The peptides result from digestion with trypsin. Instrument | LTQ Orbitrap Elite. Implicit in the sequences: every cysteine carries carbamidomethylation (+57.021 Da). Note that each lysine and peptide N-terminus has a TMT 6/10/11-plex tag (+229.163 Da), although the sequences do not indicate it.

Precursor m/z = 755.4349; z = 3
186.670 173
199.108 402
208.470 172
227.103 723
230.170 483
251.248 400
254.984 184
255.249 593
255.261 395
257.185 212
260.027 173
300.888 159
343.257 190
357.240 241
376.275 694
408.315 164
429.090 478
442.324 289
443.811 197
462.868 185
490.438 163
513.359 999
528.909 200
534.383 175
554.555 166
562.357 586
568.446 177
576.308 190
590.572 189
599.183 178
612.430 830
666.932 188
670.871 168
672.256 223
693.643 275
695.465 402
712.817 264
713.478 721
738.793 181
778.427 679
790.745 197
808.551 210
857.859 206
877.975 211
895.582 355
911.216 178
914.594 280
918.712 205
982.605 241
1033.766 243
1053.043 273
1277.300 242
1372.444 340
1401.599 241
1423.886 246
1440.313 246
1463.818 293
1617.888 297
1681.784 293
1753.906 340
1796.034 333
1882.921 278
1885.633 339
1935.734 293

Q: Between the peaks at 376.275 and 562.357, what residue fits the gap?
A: The difference is 186.082, which corresponds to tryptophan (W), residue mass 186.079.

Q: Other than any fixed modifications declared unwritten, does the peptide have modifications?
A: Negative.

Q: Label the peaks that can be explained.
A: 230.170 tag ion, 343.257 b1+, 376.275 y1+, 442.324 b2+, 513.359 b3+, 562.357 y2+, 612.430 b4+, 695.465 b5-H2O+, 713.478 b5+, 778.427 y4+, 808.551 b6-H2O+, 895.582 b7-H2O+, 982.605 b8-H2O+

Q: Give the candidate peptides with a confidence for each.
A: IVAVTLSSPELFSEWK
Probability correct: 99%